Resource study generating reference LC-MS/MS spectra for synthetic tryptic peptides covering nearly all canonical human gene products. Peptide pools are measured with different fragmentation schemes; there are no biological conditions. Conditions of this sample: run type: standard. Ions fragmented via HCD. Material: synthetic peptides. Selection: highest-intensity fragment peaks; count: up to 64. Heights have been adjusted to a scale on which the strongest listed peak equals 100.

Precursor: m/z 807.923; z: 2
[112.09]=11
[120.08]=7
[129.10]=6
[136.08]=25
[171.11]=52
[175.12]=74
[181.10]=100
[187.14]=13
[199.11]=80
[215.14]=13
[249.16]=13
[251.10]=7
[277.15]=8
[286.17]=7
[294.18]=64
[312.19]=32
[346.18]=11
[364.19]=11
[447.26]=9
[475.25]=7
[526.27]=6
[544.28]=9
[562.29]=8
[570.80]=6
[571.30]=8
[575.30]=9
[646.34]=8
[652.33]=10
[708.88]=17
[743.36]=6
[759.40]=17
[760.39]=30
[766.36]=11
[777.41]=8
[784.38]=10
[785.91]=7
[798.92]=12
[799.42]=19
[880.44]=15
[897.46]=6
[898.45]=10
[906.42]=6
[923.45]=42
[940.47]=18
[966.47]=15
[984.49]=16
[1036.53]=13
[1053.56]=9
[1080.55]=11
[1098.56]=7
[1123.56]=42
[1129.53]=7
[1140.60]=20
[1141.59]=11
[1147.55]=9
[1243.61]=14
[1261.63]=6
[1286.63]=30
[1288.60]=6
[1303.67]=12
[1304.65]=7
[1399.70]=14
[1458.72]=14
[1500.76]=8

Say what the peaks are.
175.12 -> y_1, 777.41 -> y_6, 940.47 -> y_7, 1053.56 -> y_8, 1140.60 -> y_9, 570.80 -> y_9^2, 1303.67 -> y_10, 652.33 -> y_10^2, 708.88 -> y_11^2, 759.40 -> y_12^2, 199.11 -> b_2, 312.19 -> b_3, 475.25 -> b_4, 562.29 -> b_5, 575.30 -> y_4-NH3, 646.34 -> y_5-NH3, 760.39 -> y_6-NH3, 923.45 -> y_7-NH3, 1036.53 -> y_8-NH3, 1123.56 -> y_9-NH3, 1286.63 -> y_10-NH3, 1399.70 -> y_11-NH3, 1500.76 -> y_12-NH3, 181.10 -> b_2-H2O, 294.18 -> b_3-H2O, 544.28 -> b_5-H2O, 171.11 -> a_2, 447.26 -> a_4, 798.92 -> p-H2O^2, 799.42 -> p-NH3^2, 187.14 -> int(TL-CO), 215.14 -> int(TL), 249.16 -> int(LY-CO), 251.10 -> int(YS), 277.15 -> int(LY), 346.18 -> int(LYS-H2O), 364.19 -> int(LYS), 112.09 -> imm(R-NH3), 120.08 -> imm(F), 136.08 -> imm(Y)

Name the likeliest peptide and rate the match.
1. PTLYSIYNANFRR (confidence 0.99)